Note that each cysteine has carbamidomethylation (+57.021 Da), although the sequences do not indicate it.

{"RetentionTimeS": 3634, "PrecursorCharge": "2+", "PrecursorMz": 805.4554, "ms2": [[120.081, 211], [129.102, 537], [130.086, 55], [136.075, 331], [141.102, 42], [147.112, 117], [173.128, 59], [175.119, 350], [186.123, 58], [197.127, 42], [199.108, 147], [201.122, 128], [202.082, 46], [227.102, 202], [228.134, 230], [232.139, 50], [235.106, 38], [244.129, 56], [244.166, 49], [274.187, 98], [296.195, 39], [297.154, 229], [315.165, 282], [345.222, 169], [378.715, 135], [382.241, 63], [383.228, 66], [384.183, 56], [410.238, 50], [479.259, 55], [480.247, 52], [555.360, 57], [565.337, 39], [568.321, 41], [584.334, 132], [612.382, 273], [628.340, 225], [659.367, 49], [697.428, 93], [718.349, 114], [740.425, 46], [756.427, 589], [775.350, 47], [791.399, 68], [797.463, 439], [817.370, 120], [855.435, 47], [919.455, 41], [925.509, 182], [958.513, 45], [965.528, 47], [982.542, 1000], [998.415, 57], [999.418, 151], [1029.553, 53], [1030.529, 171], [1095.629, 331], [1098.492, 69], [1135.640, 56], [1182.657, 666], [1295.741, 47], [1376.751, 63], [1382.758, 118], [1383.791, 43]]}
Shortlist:
  LNSLSLGQGQGPIAVR, secure, 99%
Error: +0.9 ppm
Matched intensity: 50%
Backbone bonds with an ion: 12 of 15
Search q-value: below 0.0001
Residues the ladder does not order: L1-N2, G9-Q10, P12-I13
Fragment ions: [(982.542, "y10"), (1182.657, "y12"), (797.463, "y8"), (175.119, "y1"), (1095.629, "y11"), (315.165, "b3"), (612.382, "y6"), (228.134, "b2"), (297.154, "b3-H2O"), (925.509, "y9"), (345.222, "y3"), (201.122, "internal SL"), (1382.758, "y14"), (274.187, "y2"), (173.128, "internal SL-CO"), (555.360, "y5"), (410.238, "b4-H2O"), (1295.741, "y13"), (202.082, "internal NS")]

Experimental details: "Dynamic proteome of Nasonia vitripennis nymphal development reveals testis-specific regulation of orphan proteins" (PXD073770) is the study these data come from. organism=Nasonia vitripennis. Protein digestion was performed with trypsin. Analysis was carried out on Q Exactive HF.